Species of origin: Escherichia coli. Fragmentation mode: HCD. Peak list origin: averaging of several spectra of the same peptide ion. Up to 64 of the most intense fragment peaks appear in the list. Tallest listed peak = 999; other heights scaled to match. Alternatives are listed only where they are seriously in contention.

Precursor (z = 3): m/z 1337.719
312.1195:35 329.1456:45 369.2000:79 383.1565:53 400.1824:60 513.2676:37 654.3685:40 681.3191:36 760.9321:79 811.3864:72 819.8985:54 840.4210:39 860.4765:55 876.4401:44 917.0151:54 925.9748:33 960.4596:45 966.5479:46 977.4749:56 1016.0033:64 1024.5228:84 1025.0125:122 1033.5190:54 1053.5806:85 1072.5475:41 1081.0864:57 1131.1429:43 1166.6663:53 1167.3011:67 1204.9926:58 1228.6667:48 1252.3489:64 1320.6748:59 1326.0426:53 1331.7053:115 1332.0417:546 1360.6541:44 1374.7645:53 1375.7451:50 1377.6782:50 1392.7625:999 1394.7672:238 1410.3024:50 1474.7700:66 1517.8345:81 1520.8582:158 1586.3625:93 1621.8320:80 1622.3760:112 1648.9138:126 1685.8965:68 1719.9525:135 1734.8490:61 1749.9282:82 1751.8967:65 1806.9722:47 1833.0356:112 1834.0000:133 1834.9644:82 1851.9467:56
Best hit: QEAALGAGAAHSEALNFIVNTILAQKPELSAQLTAIGHR
ID confidence: very strong
Formula: C176H288N52O55; Matched intensity: 70%; Bonds covered: 20 of 38; Protein: Acetate kinase (ackA, P0A6A3); Organism: Escherichia coli
Ions assigned: 312.1195 (b3-NH3); 329.1456 (b3); 369.2000 (y3); 383.1565 (b4-NH3); 400.1824 (b4); 513.2676 (b5); 654.3685 (y6); 681.3191 (b8-NH3); 760.9321 (y14²⁺); 811.3864 (b17-NH3²⁺); 819.8985 (b17²⁺); 840.4210 (b10); 860.4765 (y16²⁺); 876.4401 (b18²⁺); 917.0151 (y17²⁺); 925.9748 (b19²⁺); 960.4596 (b11-NH3); 966.5479 (y9); 977.4749 (b11); 1024.5228 (b21-H2O²⁺); 1025.0125 (b21-NH3²⁺); 1033.5190 (b21²⁺); 1053.5806 (y10); 1166.6663 (y11); 1331.7053 (prec-H2O³⁺); 1332.0417 (prec-NH3³⁺); 1360.6541 (b15-NH3); 1375.7451 (y13-NH3); 1377.6782 (b15); 1392.7625 (y13); 1517.8345 (y28²⁺); 1520.8582 (y14); 1586.3625 (y29²⁺); 1648.9138 (y15); 1719.9525 (y16); 1734.8490 (b18-NH3); 1833.0356 (y17)